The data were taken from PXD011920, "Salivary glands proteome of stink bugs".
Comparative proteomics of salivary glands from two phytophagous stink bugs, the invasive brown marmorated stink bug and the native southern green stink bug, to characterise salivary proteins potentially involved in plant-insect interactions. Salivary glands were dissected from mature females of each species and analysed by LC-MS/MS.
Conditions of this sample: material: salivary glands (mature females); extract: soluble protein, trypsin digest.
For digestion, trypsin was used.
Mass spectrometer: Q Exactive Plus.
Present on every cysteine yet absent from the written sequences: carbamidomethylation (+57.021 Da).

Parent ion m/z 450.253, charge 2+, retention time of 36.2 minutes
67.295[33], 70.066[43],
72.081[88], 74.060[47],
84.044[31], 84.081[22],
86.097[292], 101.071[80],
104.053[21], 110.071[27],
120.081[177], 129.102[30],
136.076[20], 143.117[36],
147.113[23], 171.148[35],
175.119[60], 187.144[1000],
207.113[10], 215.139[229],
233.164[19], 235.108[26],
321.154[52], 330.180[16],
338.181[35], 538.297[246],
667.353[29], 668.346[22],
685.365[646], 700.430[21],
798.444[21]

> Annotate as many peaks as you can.
y1 +R (175.119) | y2 +Y (338.181) | y4 +SI (538.297) | y5 +F (685.365) | y6 +L (798.444) | b2 +TL (215.139) | y2-NH3 (321.154) | y5-H2O (667.353) | a1 (74.060) | a2 (187.144) | internal-FS-CO (207.113) | internal-FS (235.108) | immonium L/I (86.097) | immonium F (120.081) | immonium Y (136.076)

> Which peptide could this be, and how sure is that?
TLFSIYR, probability 0.95

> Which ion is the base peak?
The annotation at m/z 187.144 is a2, which stands for the first 2 residues (TL), charge 1+, minus CO.

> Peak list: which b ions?
b2.

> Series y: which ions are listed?
y1, y2, y4, y5 and y6.